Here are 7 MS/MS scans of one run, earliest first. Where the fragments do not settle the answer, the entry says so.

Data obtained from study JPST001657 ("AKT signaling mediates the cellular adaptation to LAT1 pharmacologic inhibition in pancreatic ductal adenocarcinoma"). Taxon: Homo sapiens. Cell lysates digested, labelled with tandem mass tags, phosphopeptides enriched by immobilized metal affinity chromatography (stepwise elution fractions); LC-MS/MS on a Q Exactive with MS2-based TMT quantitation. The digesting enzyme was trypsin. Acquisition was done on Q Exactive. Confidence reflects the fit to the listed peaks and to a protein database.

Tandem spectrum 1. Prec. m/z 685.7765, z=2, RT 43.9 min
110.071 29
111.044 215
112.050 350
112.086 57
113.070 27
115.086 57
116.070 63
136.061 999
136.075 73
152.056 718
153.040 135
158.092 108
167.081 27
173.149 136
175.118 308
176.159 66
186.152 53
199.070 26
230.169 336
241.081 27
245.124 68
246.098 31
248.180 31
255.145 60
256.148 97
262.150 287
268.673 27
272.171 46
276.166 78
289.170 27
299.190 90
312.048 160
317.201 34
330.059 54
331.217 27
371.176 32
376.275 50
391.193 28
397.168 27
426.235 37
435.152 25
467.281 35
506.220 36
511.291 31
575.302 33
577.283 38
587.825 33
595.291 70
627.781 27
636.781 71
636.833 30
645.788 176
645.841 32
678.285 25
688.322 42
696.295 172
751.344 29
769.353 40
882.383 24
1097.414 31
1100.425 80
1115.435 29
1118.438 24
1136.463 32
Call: (tmt)-S(ph)YDSSMESR
Probability correct: 80%
Alternative assignments: (tmt)-SYDS(ph)SMESR, 10%; (tmt)-SYDSS(ph)MESR, 10%
These differ only in where the modification sits.
Fragment assignments for the leading candidate:
110.071 29 ?
111.044 215 ?
112.050 350 ?
112.086 57 R-NH3 immonium
113.070 27 ?
115.086 57 ?
116.070 63 ?
136.061 999 ?
136.075 73 Y immonium
152.056 718 ?
153.040 135 ?
158.092 108 y1-NH3
167.081 27 ?
173.149 136 ?
175.118 308 y1
176.159 66 ?
186.152 53 ?
199.070 26 ?
230.169 336 cleaved tag
241.081 27 ?
245.124 68 y2-NH3
246.098 31 ?
248.180 31 ?
255.145 60 ?
256.148 97 ?
262.150 287 y2
268.673 27 ?
272.171 46 ?
276.166 78 ?
289.170 27 ?
299.190 90 ?
312.048 160 ?
317.201 34 ?
330.059 54 ?
331.217 27 ?
371.176 32 ?
376.275 50 ?
391.193 28 y3
397.168 27 b1
426.235 37 ?
435.152 25 int. SSME
467.281 35 ?
506.220 36 ?
511.291 31 ?
575.302 33 ?
577.283 38 b3-H3PO4
587.825 33 ?
595.291 70 ?
627.781 27 ?
636.781 71 ?
636.833 30 ?
645.788 176 ?
645.841 32 ?
678.285 25 y6-H2O
688.322 42 ?
696.295 172 y6
751.344 29 b5-H3PO4
769.353 40 ?
882.383 24 b6-H3PO4
1097.414 31 ?
1100.425 80 ?
1115.435 29 ?
1118.438 24 ?
1136.463 32 ?

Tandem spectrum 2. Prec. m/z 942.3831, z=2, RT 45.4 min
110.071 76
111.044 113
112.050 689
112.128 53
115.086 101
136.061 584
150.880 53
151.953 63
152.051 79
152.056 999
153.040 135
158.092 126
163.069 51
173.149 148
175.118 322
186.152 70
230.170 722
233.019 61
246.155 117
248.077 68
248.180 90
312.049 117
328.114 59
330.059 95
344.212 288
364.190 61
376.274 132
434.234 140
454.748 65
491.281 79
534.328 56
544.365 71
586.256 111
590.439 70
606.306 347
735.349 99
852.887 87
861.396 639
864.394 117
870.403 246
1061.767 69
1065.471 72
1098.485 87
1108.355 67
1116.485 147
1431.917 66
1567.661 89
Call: (tmt)-NFDEESNAS(ph)M(ox)STAR
Probability correct: 60%
Alternative assignments: (tmt)-NFDEES(ph)NASM(ox)STAR, 25%
These differ only in where the modification sits.
Fragment assignments for the leading candidate:
110.071 76 ?
111.044 113 ?
112.050 689 ?
112.128 53 ?
115.086 101 ?
136.061 584 ?
150.880 53 ?
151.953 63 ?
152.051 79 ?
152.056 999 ?
153.040 135 ?
158.092 126 y1-NH3
163.069 51 ?
173.149 148 ?
175.118 322 y1
186.152 70 ?
230.170 722 cleaved tag
233.019 61 ?
246.155 117 y2
248.077 68 ?
248.180 90 ?
312.049 117 ?
328.114 59 ?
330.059 95 ?
344.212 288 b1
364.190 61 ?
376.274 132 ?
434.234 140 y4
454.748 65 ?
491.281 79 b2
534.328 56 ?
544.365 71 ?
586.256 111 ?
590.439 70 ?
606.306 347 b3
735.349 99 b4
852.887 87 ?
861.396 639 ?
864.394 117 b5
870.403 246 ?
1061.767 69 ?
1065.471 72 b7
1098.485 87 ?
1108.355 67 ?
1116.485 147 ?
1431.917 66 ?
1567.661 89 ?

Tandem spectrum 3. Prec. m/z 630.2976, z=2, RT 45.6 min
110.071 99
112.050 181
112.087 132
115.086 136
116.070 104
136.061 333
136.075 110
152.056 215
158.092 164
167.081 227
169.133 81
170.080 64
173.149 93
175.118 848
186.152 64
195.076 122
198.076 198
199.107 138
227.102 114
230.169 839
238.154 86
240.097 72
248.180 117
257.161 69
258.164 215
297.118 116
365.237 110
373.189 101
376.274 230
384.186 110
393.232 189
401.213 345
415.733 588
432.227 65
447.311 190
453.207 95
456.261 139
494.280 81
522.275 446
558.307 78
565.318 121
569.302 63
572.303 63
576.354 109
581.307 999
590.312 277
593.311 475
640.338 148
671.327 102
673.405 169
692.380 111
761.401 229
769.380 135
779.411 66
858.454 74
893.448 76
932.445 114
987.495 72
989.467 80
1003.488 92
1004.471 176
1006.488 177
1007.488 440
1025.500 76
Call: (tmt)-YEAVS(ph)PER
Probability correct: 99%
Fragment assignments:
110.071 99 ?
112.050 181 ?
112.087 132 R-NH3 immonium
115.086 136 ?
116.070 104 ?
136.061 333 ?
136.075 110 Y immonium
152.056 215 ?
158.092 164 y1-NH3
167.081 227 ?
169.133 81 ?
170.080 64 ?
173.149 93 ?
175.118 848 y1
186.152 64 ?
195.076 122 ?
198.076 198 ?
199.107 138 ?
227.102 114 ?
230.169 839 cleaved tag
238.154 86 ?
240.097 72 ?
248.180 117 ?
257.161 69 ?
258.164 215 ?
297.118 116 ?
365.237 110 a1
373.189 101 ?
376.274 230 ?
384.186 110 y3-NH3
393.232 189 b1
401.213 345 y3
415.733 588 ?
432.227 65 ?
447.311 190 ?
453.207 95 ?
456.261 139 ?
494.280 81 a2
522.275 446 b2
558.307 78 ?
565.318 121 a3
569.302 63 y5-H3PO4
572.303 63 ?
576.354 109 ?
581.307 999 parent-H3PO4++
590.312 277 ?
593.311 475 b3
640.338 148 y6-H3PO4
671.327 102 ?
673.405 169 ?
692.380 111 b4
761.401 229 b5-H3PO4
769.380 135 y7-H3PO4
779.411 66 ?
858.454 74 b6-H3PO4
893.448 76 ?
932.445 114 ?
987.495 72 b7-H3PO4
989.467 80 ?
1003.488 92 ?
1004.471 176 ?
1006.488 177 ?
1007.488 440 ?
1025.500 76 ?

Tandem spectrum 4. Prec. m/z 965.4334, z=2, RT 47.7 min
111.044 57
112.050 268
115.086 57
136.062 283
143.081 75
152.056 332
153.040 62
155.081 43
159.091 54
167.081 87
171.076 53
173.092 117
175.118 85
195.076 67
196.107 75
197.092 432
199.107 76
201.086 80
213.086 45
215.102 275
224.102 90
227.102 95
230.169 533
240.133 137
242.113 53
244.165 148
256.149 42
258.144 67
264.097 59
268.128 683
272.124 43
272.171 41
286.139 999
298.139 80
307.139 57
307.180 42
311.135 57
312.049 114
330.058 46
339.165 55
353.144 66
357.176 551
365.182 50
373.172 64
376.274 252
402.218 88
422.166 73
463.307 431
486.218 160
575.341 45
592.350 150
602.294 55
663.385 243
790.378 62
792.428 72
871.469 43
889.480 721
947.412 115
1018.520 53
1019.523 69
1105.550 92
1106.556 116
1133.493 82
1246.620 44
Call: (ac)-ATAAETS(ph)ASEPEAESK(tmt)
Probability correct: 65%
Alternative assignments: (ac)-ATAAET(ph)SASEPEAESK(tmt), 30%; (ac)-ATAAETSAS(ph)EPEAESK(tmt), 5%
These differ only in where the modification sits.
Fragment assignments for the leading candidate:
111.044 57 ?
112.050 268 ?
115.086 57 int. AA-CO
136.062 283 ?
143.081 75 int. AA
152.056 332 ?
153.040 62 ?
155.081 43 int. TA-H2O
159.091 54 ?
167.081 87 ?
171.076 53 ?
173.092 117 int. TA
175.118 85 ?
195.076 67 ?
196.107 75 ?
197.092 432 b2-H2O
199.107 76 int. EP-CO
201.086 80 int. AE
213.086 45 ?
215.102 275 b2
224.102 90 ?
227.102 95 int. EP
230.169 533 cleaved tag
240.133 137 ?
242.113 53 ?
244.165 148 ?
256.149 42 ?
258.144 67 a3
264.097 59 ?
268.128 683 b3-H2O
272.124 43 int. AAE
272.171 41 ?
286.139 999 b3
298.139 80 int. PEA
307.139 57 ?
307.180 42 ?
311.135 57 ?
312.049 114 ?
330.058 46 ?
339.165 55 b4-H2O
353.144 66 ?
357.176 551 b4
365.182 50 ?
373.172 64 int. TAAE
376.274 252 y1
402.218 88 ?
422.166 73 ?
463.307 431 y2
486.218 160 b5
575.341 45 ?
592.350 150 y3
602.294 55 ?
663.385 243 y4
790.378 62 ?
792.428 72 y5
871.469 43 y6-H2O
889.480 721 y6
947.412 115 ?
1018.520 53 y7
1019.523 69 ?
1105.550 92 y8
1106.556 116 y8 13C
1133.493 82 ?
1246.620 44 ?

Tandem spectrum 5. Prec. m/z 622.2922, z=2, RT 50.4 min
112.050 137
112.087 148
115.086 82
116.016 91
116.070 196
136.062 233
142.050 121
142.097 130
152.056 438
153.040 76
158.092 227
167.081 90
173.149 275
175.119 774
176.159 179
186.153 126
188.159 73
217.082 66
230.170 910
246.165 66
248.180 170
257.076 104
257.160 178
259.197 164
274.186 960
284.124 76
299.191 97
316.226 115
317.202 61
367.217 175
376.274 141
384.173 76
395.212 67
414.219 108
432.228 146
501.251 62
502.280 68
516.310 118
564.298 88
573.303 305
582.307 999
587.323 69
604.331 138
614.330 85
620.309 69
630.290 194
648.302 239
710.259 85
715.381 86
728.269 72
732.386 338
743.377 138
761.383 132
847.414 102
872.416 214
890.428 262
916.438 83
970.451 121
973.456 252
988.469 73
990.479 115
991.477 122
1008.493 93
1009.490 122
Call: (tmt)-S(ph)DSELEVR
Probability correct: 90%
Alternative assignments: (tmt)-SDS(ph)ELEVR, 5%
These differ only in where the modification sits.
Fragment assignments for the leading candidate:
112.050 137 ?
112.087 148 R-NH3 immonium
115.086 82 ?
116.016 91 ?
116.070 196 ?
136.062 233 ?
142.050 121 ?
142.097 130 ?
152.056 438 ?
153.040 76 ?
158.092 227 y1-NH3
167.081 90 ?
173.149 275 ?
175.119 774 y1
176.159 179 ?
186.153 126 ?
188.159 73 ?
217.082 66 ?
230.170 910 cleaved tag
246.165 66 ?
248.180 170 ?
257.076 104 ?
257.160 178 y2-NH3
259.197 164 ?
274.186 960 y2
284.124 76 ?
299.191 97 ?
316.226 115 ?
317.202 61 ?
367.217 175 ?
376.274 141 ?
384.173 76 ?
395.212 67 ?
414.219 108 b2-H3PO4
432.228 146 ?
501.251 62 b3-H3PO4
502.280 68 ?
516.310 118 y4
564.298 88 ?
573.303 305 parent-H3PO4++
582.307 999 ?
587.323 69 ?
604.331 138 ?
614.330 85 ?
620.309 69 ?
630.290 194 b4-H3PO4
648.302 239 ?
710.259 85 b4-H2O
715.381 86 ?
728.269 72 b4
732.386 338 y6
743.377 138 b5-H3PO4
761.383 132 ?
847.414 102 y7
872.416 214 b6-H3PO4
890.428 262 ?
916.438 83 ?
970.451 121 ?
973.456 252 ?
988.469 73 ?
990.479 115 ?
991.477 122 ?
1008.493 93 ?
1009.490 122 ?

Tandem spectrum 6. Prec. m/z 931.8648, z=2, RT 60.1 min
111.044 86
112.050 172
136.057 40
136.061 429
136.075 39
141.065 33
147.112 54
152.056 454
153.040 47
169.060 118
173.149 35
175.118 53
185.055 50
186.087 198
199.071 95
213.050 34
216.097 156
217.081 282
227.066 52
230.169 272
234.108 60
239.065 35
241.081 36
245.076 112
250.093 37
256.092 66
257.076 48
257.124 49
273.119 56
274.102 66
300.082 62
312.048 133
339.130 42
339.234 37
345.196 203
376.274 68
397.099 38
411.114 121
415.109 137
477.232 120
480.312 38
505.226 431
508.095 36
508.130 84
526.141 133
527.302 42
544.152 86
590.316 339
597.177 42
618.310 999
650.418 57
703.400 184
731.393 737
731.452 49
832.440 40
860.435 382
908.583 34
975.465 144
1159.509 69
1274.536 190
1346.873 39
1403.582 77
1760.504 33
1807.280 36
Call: (tmt)-DC(cam)LIEDS(ph)DDEAGQS
Probability correct: 99%
Fragment assignments:
111.044 86 ?
112.050 172 ?
136.057 40 ?
136.061 429 ?
136.075 39 ?
141.065 33 ?
147.112 54 ?
152.056 454 ?
153.040 47 ?
169.060 118 ?
173.149 35 ?
175.118 53 ?
185.055 50 ?
186.087 198 int. GQ
199.071 95 ?
213.050 34 ?
216.097 156 y2-H2O
217.081 282 y2-NH3
227.066 52 int. ED-H2O
230.169 272 cleaved tag
234.108 60 y2
239.065 35 ?
241.081 36 ?
245.076 112 int. ED
250.093 37 ?
256.092 66 ?
257.076 48 ?
257.124 49 int. AGQ
273.119 56 y3-H2O
274.102 66 y3-NH3
300.082 62 ?
312.048 133 ?
339.130 42 ?
339.234 37 ?
345.196 203 b1
376.274 68 ?
397.099 38 ?
411.114 121 ?
415.109 137 ?
477.232 120 a2
480.312 38 ?
505.226 431 b2
508.095 36 ?
508.130 84 ?
526.141 133 ?
527.302 42 ?
544.152 86 ?
590.316 339 a3
597.177 42 ?
618.310 999 b3
650.418 57 ?
703.400 184 a4
731.393 737 b4
731.452 49 ?
832.440 40 a5
860.435 382 b5
908.583 34 ?
975.465 144 b6
1159.509 69 b8-H3PO4
1274.536 190 b9-H3PO4
1346.873 39 ?
1403.582 77 b10-H3PO4
1760.504 33 ?
1807.280 36 ?

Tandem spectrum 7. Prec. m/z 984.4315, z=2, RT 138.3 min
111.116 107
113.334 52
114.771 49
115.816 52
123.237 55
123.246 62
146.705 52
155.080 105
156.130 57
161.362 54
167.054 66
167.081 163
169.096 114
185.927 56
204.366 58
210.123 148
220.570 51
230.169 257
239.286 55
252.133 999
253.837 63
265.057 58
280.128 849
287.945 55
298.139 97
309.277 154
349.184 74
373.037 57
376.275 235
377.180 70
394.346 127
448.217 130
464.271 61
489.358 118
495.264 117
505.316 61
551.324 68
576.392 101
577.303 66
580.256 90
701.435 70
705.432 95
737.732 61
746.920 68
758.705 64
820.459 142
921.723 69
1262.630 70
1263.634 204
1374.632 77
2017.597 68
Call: (ac)-AS(ph)PPAC(cam)PSEEDESLK(tmt)
Probability correct: 99%
Fragment assignments:
111.116 107 ?
113.334 52 ?
114.771 49 ?
115.816 52 ?
123.237 55 ?
123.246 62 ?
146.705 52 ?
155.080 105 ?
156.130 57 ?
161.362 54 ?
167.054 66 ?
167.081 163 ?
169.096 114 ?
185.927 56 ?
204.366 58 ?
210.123 148 ?
220.570 51 ?
230.169 257 cleaved tag
239.286 55 ?
252.133 999 ?
253.837 63 ?
265.057 58 ?
280.128 849 b3-H3PO4
287.945 55 ?
298.139 97 ?
309.277 154 ?
349.184 74 ?
373.037 57 ?
376.275 235 y1
377.180 70 b4-H3PO4
394.346 127 ?
448.217 130 b5-H3PO4
464.271 61 ?
489.358 118 y2
495.264 117 ?
505.316 61 ?
551.324 68 ?
576.392 101 y3
577.303 66 ?
580.256 90 ?
701.435 70 ?
705.432 95 y4
737.732 61 ?
746.920 68 ?
758.705 64 ?
820.459 142 y5
921.723 69 ?
1262.630 70 y9
1263.634 204 ?
1374.632 77 ?
2017.597 68 ?